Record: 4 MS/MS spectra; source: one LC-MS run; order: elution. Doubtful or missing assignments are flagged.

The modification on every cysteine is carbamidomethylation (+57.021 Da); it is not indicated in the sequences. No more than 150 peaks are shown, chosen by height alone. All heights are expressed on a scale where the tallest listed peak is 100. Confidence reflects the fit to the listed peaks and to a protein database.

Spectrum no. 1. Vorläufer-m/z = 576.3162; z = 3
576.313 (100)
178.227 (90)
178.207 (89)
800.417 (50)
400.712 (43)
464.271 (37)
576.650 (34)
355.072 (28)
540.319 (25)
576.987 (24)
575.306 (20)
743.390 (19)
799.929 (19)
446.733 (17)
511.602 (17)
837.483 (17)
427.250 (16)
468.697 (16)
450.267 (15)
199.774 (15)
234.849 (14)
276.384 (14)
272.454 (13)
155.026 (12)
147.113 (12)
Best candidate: KLK(gg)EDKAPQVDVDK (50%); or KLKEDK(gg)APQVDVDK (35%)
The fragments leave the site open.
Annotated peaks for the first candidate: y1 at 147.113; y7++ at 400.712; b7++ at 464.271; y12++ at 743.390; y13++ at 799.929; y7 at 800.417

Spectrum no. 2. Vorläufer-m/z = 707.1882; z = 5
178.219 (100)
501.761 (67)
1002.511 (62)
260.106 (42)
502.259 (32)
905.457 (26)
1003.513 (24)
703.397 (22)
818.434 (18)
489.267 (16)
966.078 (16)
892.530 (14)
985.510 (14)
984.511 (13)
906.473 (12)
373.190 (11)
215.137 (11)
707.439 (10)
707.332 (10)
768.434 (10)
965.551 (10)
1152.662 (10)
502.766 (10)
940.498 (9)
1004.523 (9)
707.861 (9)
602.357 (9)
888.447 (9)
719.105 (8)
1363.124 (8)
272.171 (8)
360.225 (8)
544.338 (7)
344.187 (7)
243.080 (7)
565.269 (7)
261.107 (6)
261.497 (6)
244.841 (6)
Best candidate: LRGGMQIFVK(gg)TLTGKTITLEVEPSDTIENVK (35%); or LRGGMQIFVKTLTGK(gg)TITLEVEPSDTIENVK (25%)
The fragments leave the site open.
Annotated peaks for the first candidate: int. TL at 215.137; int. MQ at 260.106; int. MQ M+1 at 261.107; y3 at 360.225; int. MQI at 373.190; y4 at 489.267; y9++ at 501.761; y9++ M+1 at 502.259; y5 at 602.357; y6 at 703.397; y7 at 818.434; y8 at 905.457; y9-H2O at 984.511; y9-H2O M+1 at 985.510; y9 at 1002.511; y9 M+1 at 1003.513; y9 M+2 at 1004.523

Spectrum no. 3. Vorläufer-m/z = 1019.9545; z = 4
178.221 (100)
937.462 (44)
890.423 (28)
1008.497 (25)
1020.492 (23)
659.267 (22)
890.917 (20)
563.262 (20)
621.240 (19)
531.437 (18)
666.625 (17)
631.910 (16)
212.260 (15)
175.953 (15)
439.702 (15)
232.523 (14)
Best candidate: ACGK(gg)AGCALLGGETAEMPDMYPPGEYDLAGFAVGAMER (60%)
Annotated peaks: y5 at 563.262; int. PPGEYD at 659.267; y17++ at 890.423; y17++ M+1 at 890.917; y9 at 937.462; y10 at 1008.497

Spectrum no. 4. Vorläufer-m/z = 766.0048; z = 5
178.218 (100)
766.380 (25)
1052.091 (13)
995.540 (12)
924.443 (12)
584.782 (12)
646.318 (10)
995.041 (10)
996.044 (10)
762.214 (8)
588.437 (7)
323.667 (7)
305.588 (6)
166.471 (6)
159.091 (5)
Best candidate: VLK(gg)NHELSGLNKEELAVLLLQSDPFFMPEICK (30%); or VLKNHELSGLNK(gg)EELAVLLLQSDPFFMPEICK (30%)
The fragments leave the site open.
Annotated peaks for the first candidate: y5++ at 323.667; y9++ at 584.782; y5 at 646.318; y7 at 924.443; b17++ at 995.041; b17++ M+1 at 995.540; b17++ M+2 at 996.044

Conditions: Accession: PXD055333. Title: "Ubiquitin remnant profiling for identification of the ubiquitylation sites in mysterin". Sample species: Homo sapiens. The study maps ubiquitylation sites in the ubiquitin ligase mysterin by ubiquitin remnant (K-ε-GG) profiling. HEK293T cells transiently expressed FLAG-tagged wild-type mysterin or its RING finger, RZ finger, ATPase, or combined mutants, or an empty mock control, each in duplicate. The sample: strain: HEK293T; material: cells; genotype: mysterin RZ finger mutant (H4509A) overexpression; extract: K-ε-GG ubiquitin remnant peptide enrichment. The proteins underwent trypsin digestion. Instrument and fragmentation method: Orbitrap Fusion Lumos, HCD.